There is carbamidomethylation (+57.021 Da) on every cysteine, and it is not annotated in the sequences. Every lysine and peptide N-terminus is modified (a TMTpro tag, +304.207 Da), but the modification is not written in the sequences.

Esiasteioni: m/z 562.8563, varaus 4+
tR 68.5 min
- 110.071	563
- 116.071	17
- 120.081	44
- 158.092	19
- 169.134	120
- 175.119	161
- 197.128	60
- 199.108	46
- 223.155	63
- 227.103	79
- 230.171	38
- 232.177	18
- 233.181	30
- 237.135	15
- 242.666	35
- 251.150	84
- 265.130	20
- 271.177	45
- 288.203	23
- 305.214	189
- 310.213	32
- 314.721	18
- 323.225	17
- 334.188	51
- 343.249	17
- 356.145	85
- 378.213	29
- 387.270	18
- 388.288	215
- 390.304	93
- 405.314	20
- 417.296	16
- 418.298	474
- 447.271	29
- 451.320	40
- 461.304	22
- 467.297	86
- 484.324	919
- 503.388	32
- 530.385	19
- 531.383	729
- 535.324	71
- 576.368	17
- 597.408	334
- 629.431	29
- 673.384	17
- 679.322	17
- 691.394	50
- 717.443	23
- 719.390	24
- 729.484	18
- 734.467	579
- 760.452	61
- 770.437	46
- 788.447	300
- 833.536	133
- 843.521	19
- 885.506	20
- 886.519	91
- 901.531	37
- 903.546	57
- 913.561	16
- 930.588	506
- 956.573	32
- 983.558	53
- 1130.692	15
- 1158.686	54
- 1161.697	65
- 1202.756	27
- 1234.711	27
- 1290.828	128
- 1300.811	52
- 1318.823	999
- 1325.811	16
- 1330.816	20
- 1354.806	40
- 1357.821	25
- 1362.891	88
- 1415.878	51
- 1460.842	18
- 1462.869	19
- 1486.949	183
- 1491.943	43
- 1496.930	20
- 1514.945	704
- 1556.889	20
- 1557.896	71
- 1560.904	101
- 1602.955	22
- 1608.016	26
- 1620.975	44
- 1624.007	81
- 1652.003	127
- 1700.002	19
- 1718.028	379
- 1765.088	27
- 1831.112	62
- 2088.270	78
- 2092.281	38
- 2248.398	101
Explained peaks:
110.071 Imm-H
158.092 y1-NH3
169.134 internal PV-CO
175.119 y1
197.128 internal PV
199.108 internal PE-CO
223.155 internal HL-CO
227.103 internal PE
237.135 internal VH
242.666 y4^2
251.150 internal HL
271.177 y2-NH3
288.203 y2
305.214 cleaved tag
310.213 internal LPV
334.188 internal PVH
356.145 internal PEE
387.270 y3
390.304 a1
418.298 b1
447.271 internal PVHL
467.297 y4-NH3
484.324 y4
503.388 a2
531.383 b2
597.408 y5
629.431 internal KPV
673.384 internal EEK-H2O
691.394 internal EEK
717.443 y6-NH3
734.467 y6
788.447 internal PEEK
833.536 y7
885.506 internal PEEKP
886.519 b5
913.561 y8-NH3
930.588 y8
1290.828 a6
1300.811 b6-H2O
1318.823 b6
1362.891 y9
1415.878 b7
1486.949 a8
1491.943 y10
1496.930 b8-H2O
1514.945 b8
1602.955 y11-H2O
1620.975 y11
1624.007 a9
1652.003 b9
1718.028 y12
1765.088 b10
1831.112 y13
2248.398 precursor
Peptide matches: {"IIPEEKPVHLPVLR": "99%"}
Mods: only the fixed ones
Chemical formula: C93[13C]14H180N22[15N]4O25
Precursor error: -0.1 ppm
Intensity explained: 84%
Protein match: Prickle-like protein 1 (Prickle1, Q71QF9)
Residues: 607-620
Observed mass: 2247.396 Da
Order taken from the database: none

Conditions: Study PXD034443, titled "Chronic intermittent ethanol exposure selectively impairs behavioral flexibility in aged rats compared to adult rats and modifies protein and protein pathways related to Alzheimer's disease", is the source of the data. Organism(s): Rattus norvegicus. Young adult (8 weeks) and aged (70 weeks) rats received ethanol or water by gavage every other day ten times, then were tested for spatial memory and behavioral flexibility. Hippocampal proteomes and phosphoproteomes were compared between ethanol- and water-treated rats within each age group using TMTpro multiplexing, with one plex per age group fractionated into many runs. Conditions of this sample: material: hippocampus; time: aged (70 weeks old at start); tmt mix: ethanol gavage and water gavage rats; fraction: 13. Proteins were cut into peptides with trypsin. Instrument for these spectra: Q Exactive HF.